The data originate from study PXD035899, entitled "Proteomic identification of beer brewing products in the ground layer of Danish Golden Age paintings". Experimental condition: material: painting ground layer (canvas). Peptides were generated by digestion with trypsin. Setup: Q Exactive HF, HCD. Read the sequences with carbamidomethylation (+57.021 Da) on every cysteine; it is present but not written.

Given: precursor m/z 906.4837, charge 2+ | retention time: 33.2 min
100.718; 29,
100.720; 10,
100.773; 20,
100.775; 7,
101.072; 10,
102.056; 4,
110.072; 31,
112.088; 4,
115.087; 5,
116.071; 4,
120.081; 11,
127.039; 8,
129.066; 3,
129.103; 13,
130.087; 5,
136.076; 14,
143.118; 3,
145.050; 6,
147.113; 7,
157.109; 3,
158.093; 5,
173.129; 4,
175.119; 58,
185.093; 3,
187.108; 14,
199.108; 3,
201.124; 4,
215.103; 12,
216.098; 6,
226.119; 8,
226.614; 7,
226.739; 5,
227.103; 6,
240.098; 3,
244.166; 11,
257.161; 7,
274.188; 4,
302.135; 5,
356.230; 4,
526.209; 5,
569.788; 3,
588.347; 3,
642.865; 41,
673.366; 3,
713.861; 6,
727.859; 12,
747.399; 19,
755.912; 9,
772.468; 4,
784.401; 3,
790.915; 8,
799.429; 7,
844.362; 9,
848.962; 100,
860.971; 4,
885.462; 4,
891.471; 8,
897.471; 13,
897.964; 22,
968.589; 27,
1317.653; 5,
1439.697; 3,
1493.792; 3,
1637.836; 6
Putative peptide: DVSPECRPVALSQVVR, probability 0.99
PTMs: only the fixed ones | Elemental formula: C76H130N24O25S | Monoisotopic mass: 1810.9360 Da | Backbone bonds with an ion: 10 of 15
Annotation: 848.962 y15(2+), 175.119 y1, 642.865 y11(2+), 968.589 y9, 897.964 parent-NH3(2+), 747.399 y13-NH3(2+), 187.108 a2, 897.471 parent-H2O(2+), 215.103 b2, 101.072 Imm-Q, 755.912 y13(2+), 844.362 b7, 790.915 y14-NH3(2+), 257.161 y2-NH3, 799.429 y14(2+), 216.098 internal SQ, 227.103 internal PE, 1637.836 b15, 158.093 y1-NH3, 302.135 b3, 274.188 y2, 772.468 y7, 112.088 Imm-R-NH3, 201.124 internal LS, 102.056 Imm-E, 173.129 internal LS-CO, 356.230 y3-NH3, 1493.792 y13-NH3, 157.109 y1-H2O, 588.347 y5, 185.093 internal SP, 199.108 internal PE-CO, 1439.697 b13